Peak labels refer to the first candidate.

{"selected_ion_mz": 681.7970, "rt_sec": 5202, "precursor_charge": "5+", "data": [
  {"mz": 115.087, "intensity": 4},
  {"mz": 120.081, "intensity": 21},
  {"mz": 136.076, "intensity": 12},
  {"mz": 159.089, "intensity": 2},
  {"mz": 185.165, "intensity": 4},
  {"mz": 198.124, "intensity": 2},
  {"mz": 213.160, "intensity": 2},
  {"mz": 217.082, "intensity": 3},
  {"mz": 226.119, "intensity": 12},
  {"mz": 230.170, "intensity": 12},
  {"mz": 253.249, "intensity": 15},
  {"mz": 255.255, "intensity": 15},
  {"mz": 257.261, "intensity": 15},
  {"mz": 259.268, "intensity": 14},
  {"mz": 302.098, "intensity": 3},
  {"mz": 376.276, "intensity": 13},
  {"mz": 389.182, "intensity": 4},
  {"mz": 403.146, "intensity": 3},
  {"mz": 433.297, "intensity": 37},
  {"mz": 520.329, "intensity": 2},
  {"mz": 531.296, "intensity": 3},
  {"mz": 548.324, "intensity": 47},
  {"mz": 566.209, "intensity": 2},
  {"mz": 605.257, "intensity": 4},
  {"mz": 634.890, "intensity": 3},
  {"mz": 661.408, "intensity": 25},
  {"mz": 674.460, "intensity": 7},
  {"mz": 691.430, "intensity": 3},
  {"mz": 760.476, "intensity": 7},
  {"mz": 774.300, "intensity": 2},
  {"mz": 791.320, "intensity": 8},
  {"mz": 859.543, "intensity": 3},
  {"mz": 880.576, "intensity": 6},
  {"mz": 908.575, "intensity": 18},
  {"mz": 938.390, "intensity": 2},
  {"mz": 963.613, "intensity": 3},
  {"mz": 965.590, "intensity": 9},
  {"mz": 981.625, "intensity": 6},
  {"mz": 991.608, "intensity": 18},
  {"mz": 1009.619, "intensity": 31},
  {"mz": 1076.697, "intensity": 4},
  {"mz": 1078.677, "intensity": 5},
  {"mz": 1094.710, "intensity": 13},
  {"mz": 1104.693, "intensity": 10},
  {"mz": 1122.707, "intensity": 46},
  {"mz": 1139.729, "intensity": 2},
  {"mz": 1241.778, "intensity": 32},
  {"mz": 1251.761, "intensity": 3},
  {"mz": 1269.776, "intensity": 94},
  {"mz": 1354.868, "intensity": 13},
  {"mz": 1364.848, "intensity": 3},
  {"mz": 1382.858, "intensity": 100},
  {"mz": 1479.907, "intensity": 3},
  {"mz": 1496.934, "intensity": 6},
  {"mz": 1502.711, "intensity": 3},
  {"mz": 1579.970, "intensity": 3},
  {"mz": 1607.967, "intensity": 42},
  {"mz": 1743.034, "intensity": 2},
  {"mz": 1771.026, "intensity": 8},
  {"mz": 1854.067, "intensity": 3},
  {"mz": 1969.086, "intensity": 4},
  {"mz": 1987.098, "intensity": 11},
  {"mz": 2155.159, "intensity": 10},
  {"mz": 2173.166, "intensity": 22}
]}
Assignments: 1382.858 is b8+; 1269.776 is b7+; 548.324 is y3+; 1122.707 is b6+; 1607.967 is b10+; 433.297 is y2+; 1241.778 is a7+; 1009.619 is b5+; 661.408 is y4+; 2173.166 is b15+; 120.081 is imm(F); 908.575 is b4+; 991.608 is b5-H2O+; 1354.868 is a8+; 1094.710 is a6+; 376.276 is y1+; 136.076 is imm(Y); 226.119 is int PQ; 230.170 is whole tag; 1987.098 is b13+; 1104.693 is b6-H2O+; 2155.159 is b15-H2O+; 1771.026 is b11+; 674.460 is b2+; 760.476 is y5+; 981.625 is a5+; 880.576 is a4+; 1969.086 is b13-H2O+; 605.257 is int PQYTD; 389.182 is int PQY; 185.165 is int LV-CO; 859.543 is y6+; 403.146 is int TDAD; 1854.067 is b12-H2O+; 1579.970 is a10+; 217.082 is int TD; 302.098 is int DAD; 1479.907 is b9+; 1364.848 is b8-H2O+; 531.296 is y3-NH3+; 1251.761 is b7-H2O+; 198.124 is int PQ-CO; 213.160 is int LV; 1743.034 is a11+
Proposed sequence: [TMT6plex]-SK[TMT6plex]PHTLFLPQYTDADFILVVLN[Deamidated]GK[TMT6plex], firm
Backbone bonds with an ion: 17 of 23
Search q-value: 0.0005
Protein match: Vicilin 47k (vc-2, D3VNE2)
Position in protein: 76-99
Taxon: Pisum sativum
Observed mass: 3403.949 Da
Order taken from the database: S1-K2, P3-H4, T12-D13, A14-D15, F16-L18

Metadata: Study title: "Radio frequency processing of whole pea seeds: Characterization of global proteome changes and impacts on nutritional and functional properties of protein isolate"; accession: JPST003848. Origin (species): Lathyrus oleraceus subsp. oleraceus. The sample: material: seed protein isolate. Digest: trypsin. Data were collected on Q Exactive.